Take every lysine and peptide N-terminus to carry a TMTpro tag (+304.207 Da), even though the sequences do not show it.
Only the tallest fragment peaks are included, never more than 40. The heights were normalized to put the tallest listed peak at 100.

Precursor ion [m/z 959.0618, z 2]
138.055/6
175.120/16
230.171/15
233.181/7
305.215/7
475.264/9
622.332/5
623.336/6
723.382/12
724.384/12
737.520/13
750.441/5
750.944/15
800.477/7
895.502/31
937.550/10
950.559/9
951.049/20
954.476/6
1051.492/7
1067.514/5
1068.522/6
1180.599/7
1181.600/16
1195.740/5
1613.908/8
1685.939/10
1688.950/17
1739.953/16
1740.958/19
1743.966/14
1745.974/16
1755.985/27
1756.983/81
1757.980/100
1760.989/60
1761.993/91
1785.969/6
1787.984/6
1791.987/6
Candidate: KLNTETFGVSGR
Confidence: highly likely
Molecular formula: C72[13C]14H143N19[15N]4O25
Theoretical neutral mass: 1916.0977 Da
Precursor error: +5.9 ppm
Bonds covered: 7 of 11
Species: Mus musculus
Measured neutral mass: 1916.109 Da
Order not fixed by the main ion series: N3-E5, V9-G11
Explained peaks: 175.120 [y1+] | 305.215 [whole tag] | 475.264 [y5+] | 622.332 [y6+] | 723.382 [y7+] | 737.520 [b1+] | 750.441 [b8++] | 1067.514 [y10+] | 1068.522 [y10+ M+1] | 1180.599 [y11+]

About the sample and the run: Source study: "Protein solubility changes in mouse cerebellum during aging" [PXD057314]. The sample was sourced from Mus musculus. The sample: run type: fraction series; material: cerebellum; fraction: 20. The sample was digested using trypsin. The fragmentation method was HCD, and the measurements were made on Orbitrap Exploris 480.